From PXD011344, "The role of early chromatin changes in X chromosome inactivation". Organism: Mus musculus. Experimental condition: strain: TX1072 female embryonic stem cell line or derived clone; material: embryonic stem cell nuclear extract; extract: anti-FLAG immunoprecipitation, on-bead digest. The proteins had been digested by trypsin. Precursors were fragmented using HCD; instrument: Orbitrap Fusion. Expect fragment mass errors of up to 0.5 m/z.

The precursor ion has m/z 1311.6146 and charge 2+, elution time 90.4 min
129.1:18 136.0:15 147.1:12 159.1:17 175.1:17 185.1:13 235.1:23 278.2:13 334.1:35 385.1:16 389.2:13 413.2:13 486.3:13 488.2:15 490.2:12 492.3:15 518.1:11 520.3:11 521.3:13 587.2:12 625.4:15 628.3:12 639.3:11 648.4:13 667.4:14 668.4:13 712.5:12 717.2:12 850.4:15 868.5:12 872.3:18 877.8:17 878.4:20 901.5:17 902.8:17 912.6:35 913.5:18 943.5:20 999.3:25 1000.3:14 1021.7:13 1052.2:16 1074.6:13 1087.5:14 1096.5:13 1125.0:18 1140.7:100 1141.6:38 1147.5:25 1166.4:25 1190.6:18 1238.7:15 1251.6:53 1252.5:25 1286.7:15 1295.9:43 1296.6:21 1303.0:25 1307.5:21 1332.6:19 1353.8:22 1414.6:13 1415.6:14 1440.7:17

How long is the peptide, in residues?
23 residues.

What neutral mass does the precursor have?
Neutral mass = 2 × (m/z − 1.00728) = 2621.215 Da.

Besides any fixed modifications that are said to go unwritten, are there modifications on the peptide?
No.

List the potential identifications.
YAVWFGGSMLASTPEFYQVCHTK
How sure: 0.99
Other possibilities: none in contention

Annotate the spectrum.
* 129.1 = y1-H2O
* 147.1 = y1
* 159.1 = imm. W
* 235.1 = b2
* 334.1 = b3
* 488.2 = y4
* 492.3 = a4
* 520.3 = b4
* 587.2 = y5
* 639.3 = a5
* 667.4 = b5
* 850.4 = b8-H2O
* 868.5 = b8
* 878.4 = y7
* 912.6 = y16-H2O^2
* 999.3 = b9
* 1000.3 = b9 M+1
* 1052.2 = y19^2
* 1238.7 = b22^2
* 1251.6 = y10
* 1252.5 = y10 M+1

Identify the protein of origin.
Actin-related protein 3 (Actr3, Q99JY9), residues 375 to 397.

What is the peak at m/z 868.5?
Peak at m/z 868.5, assigned b8: the first 8 residues (YAVWFGGS), charge 1+.